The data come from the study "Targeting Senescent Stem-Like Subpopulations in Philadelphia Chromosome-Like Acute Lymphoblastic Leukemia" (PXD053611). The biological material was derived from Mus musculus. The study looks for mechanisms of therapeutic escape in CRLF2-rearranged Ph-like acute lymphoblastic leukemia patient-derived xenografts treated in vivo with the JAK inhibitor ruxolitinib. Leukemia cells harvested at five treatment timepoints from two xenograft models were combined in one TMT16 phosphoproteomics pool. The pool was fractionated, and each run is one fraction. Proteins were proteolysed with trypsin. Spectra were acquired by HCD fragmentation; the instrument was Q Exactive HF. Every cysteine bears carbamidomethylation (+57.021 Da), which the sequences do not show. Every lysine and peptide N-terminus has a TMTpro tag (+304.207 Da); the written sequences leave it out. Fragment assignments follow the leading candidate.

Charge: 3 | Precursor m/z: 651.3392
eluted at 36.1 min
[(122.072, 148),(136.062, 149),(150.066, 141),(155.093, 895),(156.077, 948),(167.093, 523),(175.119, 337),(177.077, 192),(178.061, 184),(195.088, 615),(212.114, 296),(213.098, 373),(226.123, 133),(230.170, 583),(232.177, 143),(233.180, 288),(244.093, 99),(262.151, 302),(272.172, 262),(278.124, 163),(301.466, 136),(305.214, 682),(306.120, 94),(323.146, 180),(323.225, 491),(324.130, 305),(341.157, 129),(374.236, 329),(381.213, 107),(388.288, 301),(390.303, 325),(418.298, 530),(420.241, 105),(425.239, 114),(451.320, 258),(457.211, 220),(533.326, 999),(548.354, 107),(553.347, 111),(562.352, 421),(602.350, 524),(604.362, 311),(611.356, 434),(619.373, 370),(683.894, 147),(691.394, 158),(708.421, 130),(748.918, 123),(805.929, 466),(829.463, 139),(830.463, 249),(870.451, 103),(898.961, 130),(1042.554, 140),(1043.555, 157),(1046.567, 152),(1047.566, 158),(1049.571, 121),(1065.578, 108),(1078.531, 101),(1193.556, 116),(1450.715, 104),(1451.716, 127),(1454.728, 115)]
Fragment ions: y1 156.08; y2 213.10; b1 418.30; b2 533.33; b3 604.36; b4 691.39; b5++ 562.35; b6++ 619.37; b7++ 683.89; b9++ 805.93; b10++ 870.45; b11++ 898.96; y2-H2O 195.09; y3-H2O 324.13; b5-H2O++ 553.35; a1 390.30; intact tag 305.21
ID: IDASKNEEDEGH, good
PTMs: only the fixed ones
Molecular formula: C69[13C]14H132N18[15N]4O31
Theoretical neutral mass: 1950.9780 Da
Error: +9.1 ppm
Intensity explained: 40%
Source protein: Heterogeneous nuclear ribonucleoprotein D0 (Hnrnpd, Q60668)
Protein positions: 68-79
Protein's organism: Mus musculus
Observed mass: 1950.996 Da
Specificity: one end was not made by the enzyme